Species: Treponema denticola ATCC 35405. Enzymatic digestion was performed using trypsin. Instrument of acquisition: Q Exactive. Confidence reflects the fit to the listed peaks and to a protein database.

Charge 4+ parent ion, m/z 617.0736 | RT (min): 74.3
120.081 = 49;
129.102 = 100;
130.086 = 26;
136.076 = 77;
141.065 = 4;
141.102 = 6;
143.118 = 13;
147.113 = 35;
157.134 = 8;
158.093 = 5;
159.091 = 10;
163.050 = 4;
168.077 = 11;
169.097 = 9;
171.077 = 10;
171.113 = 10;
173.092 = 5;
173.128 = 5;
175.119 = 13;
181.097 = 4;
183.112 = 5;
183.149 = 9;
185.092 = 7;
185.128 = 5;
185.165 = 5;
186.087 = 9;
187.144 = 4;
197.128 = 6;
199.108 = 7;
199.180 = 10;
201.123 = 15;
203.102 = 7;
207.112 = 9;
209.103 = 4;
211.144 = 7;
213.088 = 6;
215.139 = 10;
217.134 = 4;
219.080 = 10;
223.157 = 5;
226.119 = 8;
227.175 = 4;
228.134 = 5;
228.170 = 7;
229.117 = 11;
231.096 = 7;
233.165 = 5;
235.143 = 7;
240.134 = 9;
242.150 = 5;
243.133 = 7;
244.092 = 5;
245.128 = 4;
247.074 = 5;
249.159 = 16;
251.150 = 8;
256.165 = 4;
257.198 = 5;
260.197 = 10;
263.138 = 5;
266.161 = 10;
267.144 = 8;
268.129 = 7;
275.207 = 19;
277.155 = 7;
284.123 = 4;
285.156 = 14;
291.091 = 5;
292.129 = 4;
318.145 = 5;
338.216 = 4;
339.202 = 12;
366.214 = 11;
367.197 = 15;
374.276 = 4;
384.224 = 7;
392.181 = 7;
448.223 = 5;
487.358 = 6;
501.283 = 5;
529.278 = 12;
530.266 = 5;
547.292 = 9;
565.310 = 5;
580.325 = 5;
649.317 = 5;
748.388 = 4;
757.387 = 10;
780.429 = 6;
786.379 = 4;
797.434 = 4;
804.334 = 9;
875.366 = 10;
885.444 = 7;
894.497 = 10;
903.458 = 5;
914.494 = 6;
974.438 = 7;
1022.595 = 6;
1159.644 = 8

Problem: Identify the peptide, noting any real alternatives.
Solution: QGVVYLDMETAVHKYEDIVKK
Conf.: 99%
Other contenders: none close

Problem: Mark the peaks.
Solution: y1-H2O at 129.102, y1-NH3 at 130.086, imm(Y) at 136.076, y1 at 147.113, a2 at 158.093, b2-H2O at 168.077, b2 at 186.087, GVV internal at 256.165, y2-H2O at 257.198, b3-H2O at 267.144, b3-NH3 at 268.129, y2 at 275.207, b3 at 285.156, y6^2+ at 366.214, b4-NH3 at 367.197, y3 at 374.276, b4 at 384.224, YLD internal at 392.181, y4 at 487.358, b5-H2O at 529.278, b5-NH3 at 530.266, b5 at 547.292, y9^2+ at 580.325, b7-H2O at 757.387, y13^2+ at 780.429, y7 at 894.497, y15^2+ at 903.458, y8 at 1022.595, y9 at 1159.644

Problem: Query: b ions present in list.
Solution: b2, b3, b4 and b5.

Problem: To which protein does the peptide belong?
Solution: FeS assembly protein SufB (sufB, Q73PX8), residues 162 to 182.